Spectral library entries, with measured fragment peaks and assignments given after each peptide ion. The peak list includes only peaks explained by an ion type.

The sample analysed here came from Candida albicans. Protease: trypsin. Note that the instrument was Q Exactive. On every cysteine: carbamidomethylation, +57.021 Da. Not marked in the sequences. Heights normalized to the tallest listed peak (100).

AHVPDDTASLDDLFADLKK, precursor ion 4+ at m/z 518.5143
<pre>
[147.113, 5] = y1+
[173.129, 38] = internal-SL-CO
[181.109, 3] = a2+
[183.113, 3] = internal-SL-H2O
[201.123, 18] = internal-SL
[209.103, 49] = b2+
[229.118, 6] = internal-LD
[231.061, 4] = internal-DD
[242.187, 7] = internal-LK
[275.208, 10] = y2+
[290.161, 4] = b3-H2O+
[308.172, 78] = b3+
[316.151, 8] = internal-SLD
[328.113, 6] = internal-PDD
[334.140, 14] = internal-FAD
[344.145, 19] = internal-LDD
[388.292, 18] = y3+
[427.181, 4] = internal-VPDD
[431.178, 10] = internal-SLDD
[447.223, 7] = internal-DLFA
[491.216, 3] = internal-DDLF
[503.320, 17] = y4+
[520.254, 10] = b5+
[574.356, 46] = y5+
[635.278, 27] = b6+
[708.327, 4] = a7+
[718.315, 32] = b7-H2O+
[721.425, 65] = y6+
[736.327, 22] = b7+
[789.352, 6] = b8-H2O+
[790.356, 6] = b8-H2O+ M+1
[807.365, 3] = b8+
[834.508, 29] = y7+
[876.381, 10] = b9-H2O+
[949.538, 35] = y8+
[1046.545, 6] = y9-H2O+
[1064.562, 100] = y9+
[1104.503, 3] = b11-H2O+
[1177.654, 16] = y10+
[1219.512, 10] = b12-H2O+
[1264.668, 29] = y11+
[1335.714, 8] = y12+
</pre>
Posterior probability: 0.99

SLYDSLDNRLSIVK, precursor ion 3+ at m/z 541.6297
<pre>
[129.102, 29] = y1-H2O+
[130.086, 11] = y1-NH3+
[136.076, 33] = immonium Y
[147.113, 19] = y1+
[173.129, 100] = a2+
[201.123, 16] = b2+
[246.181, 13] = y2+
[251.103, 6] = internal-YD-CO
[279.097, 9] = internal-YD
[366.130, 5] = internal-YDS
[630.345, 17] = y11++
[829.534, 15] = y7+
[944.554, 11] = y8+
[1046.491, 9] = b9-H2O+
[1057.626, 3] = y9+
[1064.499, 20] = b9+
[1144.670, 46] = y10+
[1149.590, 12] = a10+
[1177.585, 23] = b10+
[1259.683, 7] = y11+
[1422.758, 77] = y12+
</pre>
Posterior probability: 0.99

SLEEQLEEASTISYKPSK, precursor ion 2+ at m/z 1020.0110
<pre>
[173.128, 48] = a2+
[201.124, 19] = b2+
[241.081, 27] = internal-EE-H2O
[243.135, 20] = internal-LE
[258.109, 16] = internal-EQ
[259.092, 31] = internal-EE
[331.198, 100] = y3+
[372.175, 21] = internal-LEE
[459.294, 55] = y4+
[700.349, 35] = b6+
[709.381, 41] = y6+
[1010.558, 48] = y9+
[1081.592, 82] = y10+
[1210.631, 58] = y11+
[1339.674, 88] = y12+
[1452.760, 60] = y13+
</pre>
Posterior probability: 0.99